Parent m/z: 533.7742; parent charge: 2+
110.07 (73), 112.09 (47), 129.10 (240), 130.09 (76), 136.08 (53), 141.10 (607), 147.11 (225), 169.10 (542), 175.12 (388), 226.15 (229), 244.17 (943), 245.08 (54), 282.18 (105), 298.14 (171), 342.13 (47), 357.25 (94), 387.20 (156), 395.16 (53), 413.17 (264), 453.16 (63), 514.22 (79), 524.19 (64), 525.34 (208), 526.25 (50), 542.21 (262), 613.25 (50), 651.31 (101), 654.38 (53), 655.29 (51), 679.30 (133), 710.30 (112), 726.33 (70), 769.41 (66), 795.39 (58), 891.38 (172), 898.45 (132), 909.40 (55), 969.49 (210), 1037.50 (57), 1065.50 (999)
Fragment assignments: 147.11 = y(1) +K, 244.17 = y(2) +P, 357.25 = y(3) +L, 525.34 = y(5) +PA, 654.38 = y(6) +E, 769.41 = y(7) +D, 898.45 = y(8) +E, 969.49 = y(9) +A, 169.10 = b(2) +PA, 298.14 = b(3) +E, 413.17 = b(4) +D, 542.21 = b(5) +E, 710.30 = b(7) +PA, 129.10 = y(1)-H2O, 130.09 = y(1)-NH3, 226.15 = y(2)-H2O, 395.16 = b(4)-H2O, 141.10 = a(2), 514.22 = a(5), 245.08 = internal ED, 282.18 = internal PAL, 342.13 = internal DEP
Match: PAEDEPALPK
Confidence: 99%
Modified residues: none; Molecular formula: C47H75N11O17; Error: -0.4 ppm; Intensity explained: 64%; Bond coverage: 8 of 9; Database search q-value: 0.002; Source protein: DENN domain-containing protein Crag isoform X1 (LOC118274167, A0A9R0DBY9); Protein positions: 1120-1129; Measured neutral mass: 1065.534 Da; Stretches of unproven order: P6-A7

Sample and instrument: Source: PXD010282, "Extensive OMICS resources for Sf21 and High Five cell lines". Species in the dataset: Spodoptera frugiperda and Trichoplusia ni. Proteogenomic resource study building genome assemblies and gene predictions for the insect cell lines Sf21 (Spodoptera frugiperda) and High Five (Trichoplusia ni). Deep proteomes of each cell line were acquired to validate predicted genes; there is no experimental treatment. Experimental condition: strain: Sf21; material: cells; extract: tryptic peptides, high pH reversed-phase prefractionated; method: MaxQuant Andromeda peak list, HCD FTMS. enzyme=trypsin. Fragment m/z values are singly charged equivalents where a charge could be assigned, and as recorded otherwise.